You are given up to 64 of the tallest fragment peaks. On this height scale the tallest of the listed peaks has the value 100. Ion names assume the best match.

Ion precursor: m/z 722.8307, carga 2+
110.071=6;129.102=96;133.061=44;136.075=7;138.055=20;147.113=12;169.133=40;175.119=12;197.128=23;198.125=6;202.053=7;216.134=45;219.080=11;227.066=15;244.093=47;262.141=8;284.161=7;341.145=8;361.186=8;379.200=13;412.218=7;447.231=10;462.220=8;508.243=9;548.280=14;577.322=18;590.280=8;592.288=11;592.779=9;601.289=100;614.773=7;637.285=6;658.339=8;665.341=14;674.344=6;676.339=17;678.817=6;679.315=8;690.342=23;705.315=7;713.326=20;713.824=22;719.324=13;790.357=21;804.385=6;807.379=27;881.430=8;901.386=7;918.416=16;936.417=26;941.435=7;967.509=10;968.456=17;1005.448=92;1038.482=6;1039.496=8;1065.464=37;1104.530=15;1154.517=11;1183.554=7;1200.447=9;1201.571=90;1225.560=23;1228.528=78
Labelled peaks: {"147.113": "y1", "262.141": "y2", "462.220": "y4", "590.280": "y5", "719.324": "y6", "790.357": "y7", "918.416": "y8", "1005.448": "y9", "1201.571": "y11", "601.289": "y11++", "244.093": "b2", "341.145": "b3", "129.102": "y1-H2O", "901.386": "y8-NH3", "1183.554": "y11-H2O", "592.288": "y11-H2O++", "592.779": "y11-NH3++", "227.066": "b2-NH3", "713.824": "precursor-H2O++", "284.161": "internal PVS", "412.218": "internal QPVS"}
Sequences that fit:
1. DQPVSQAEQAEDK | 0.99
PTMs: none
Chemical formula: C58H93N17O26
Monoisotopic mass: 1443.6478 Da
Intensity explained: 46%
Order taken from the database: D1-Q2, A10-E11
Apparently also in the isolation window: SKYEEMQTSANR (2+), giving y1 175.119, b2 216.134, b3 379.200, y4 447.231, b4 508.243, y5 548.280, b5 637.285, y6 676.339, y7 807.379, y8 936.417, y9 1065.464, y10 1228.528

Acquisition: Sample source (organism): Scophthalmus maximus. Experimental condition: material: liver lipid droplets; time: 48 hours post-injection; treatment: PBS injection (control). Enzyme used for proteolysis: trypsin. The instrument in this experiment was Q Exactive HF; ions were fragmented by HCD.